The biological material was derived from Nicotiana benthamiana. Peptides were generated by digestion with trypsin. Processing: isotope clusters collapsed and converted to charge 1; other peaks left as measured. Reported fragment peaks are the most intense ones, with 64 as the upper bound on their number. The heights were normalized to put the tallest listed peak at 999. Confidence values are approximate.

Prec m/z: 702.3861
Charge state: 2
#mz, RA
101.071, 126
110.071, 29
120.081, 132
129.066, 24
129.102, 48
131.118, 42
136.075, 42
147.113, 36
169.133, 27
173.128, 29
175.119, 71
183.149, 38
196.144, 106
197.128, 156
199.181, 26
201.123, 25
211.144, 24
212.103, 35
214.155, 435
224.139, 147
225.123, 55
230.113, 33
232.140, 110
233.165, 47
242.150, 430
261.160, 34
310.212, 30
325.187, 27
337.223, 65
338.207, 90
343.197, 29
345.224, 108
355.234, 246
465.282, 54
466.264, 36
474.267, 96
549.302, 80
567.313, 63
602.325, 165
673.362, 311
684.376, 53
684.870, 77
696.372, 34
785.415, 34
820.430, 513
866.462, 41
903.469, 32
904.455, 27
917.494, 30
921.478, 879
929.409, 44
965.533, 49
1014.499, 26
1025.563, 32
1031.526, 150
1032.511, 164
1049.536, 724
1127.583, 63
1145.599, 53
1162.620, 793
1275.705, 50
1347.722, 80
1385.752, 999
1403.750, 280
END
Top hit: QLLQTFAQELGR (confidence 99%)
Modifications: none
Elemental formula: C62H102N18O19
Calculated mass: 1402.7569 Da
Ions assigned:
921.48 → y8
1162.62 → y10
1049.54 → y9
820.43 → y7
214.16 → a2
242.15 → b2
673.36 → y6
355.23 → b3
602.33 → y5
1032.51 → y9-NH3
1031.53 → y9-H2O
224.14 → b2-H2O
120.08 → immonium F
101.07 → a1
232.14 → y2
345.22 → y3
474.27 → y4
338.21 → b3-NH3
175.12 → y1
337.22 → b3-H2O
567.31 → b5-NH3
225.12 → b2-NH3
465.28 → b4-H2O
1145.60 → y10-NH3
1275.71 → y11
466.26 → b4-NH3
212.10 → int(QT-H2O)
785.42 → b7-NH3
230.11 → int(QT)
903.47 → y8-H2O
343.20 → int(LQT)
904.46 → y8-NH3
325.19 → int(LQT-H2O)